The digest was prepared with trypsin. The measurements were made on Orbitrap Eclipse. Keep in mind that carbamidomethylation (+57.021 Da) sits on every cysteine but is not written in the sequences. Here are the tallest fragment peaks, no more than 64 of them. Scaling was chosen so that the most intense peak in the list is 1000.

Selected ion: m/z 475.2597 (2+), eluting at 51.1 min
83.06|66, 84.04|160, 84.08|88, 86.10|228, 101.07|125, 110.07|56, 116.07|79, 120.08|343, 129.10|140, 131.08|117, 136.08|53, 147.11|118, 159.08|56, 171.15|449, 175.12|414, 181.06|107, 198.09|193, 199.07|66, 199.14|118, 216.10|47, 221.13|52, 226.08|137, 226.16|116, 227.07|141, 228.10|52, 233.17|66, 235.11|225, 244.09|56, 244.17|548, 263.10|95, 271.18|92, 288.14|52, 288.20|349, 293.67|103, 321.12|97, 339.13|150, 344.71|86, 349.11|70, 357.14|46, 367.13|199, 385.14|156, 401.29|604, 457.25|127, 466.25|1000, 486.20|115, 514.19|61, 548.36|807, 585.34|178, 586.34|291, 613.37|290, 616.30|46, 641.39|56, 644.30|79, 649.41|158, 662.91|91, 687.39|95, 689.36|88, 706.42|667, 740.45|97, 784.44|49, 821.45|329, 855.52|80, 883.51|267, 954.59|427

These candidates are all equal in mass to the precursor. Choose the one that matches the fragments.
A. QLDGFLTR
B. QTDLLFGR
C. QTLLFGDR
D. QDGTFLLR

QDGTFLLR, labeled D.

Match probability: 0.99
Ions assigned: 84.04 (imm Q-NH3), 86.10 (imm L/I), 101.07 (a1), 120.08 (imm F), 131.08 (internal GT-CO), 159.08 (internal GT), 175.12 (y1), 216.10 (a2), 226.08 (b2-H2O), 227.07 (b2-NH3), 244.09 (b2), 271.18 (y2-NH3), 288.20 (y2), 344.71 (y6-H2O^2), 385.14 (b4-NH3), 401.29 (y3), 466.25 (p-H2O^2), 548.36 (y4), 644.30 (b6-H2O), 649.41 (y5), 706.42 (y6), 821.45 (y7)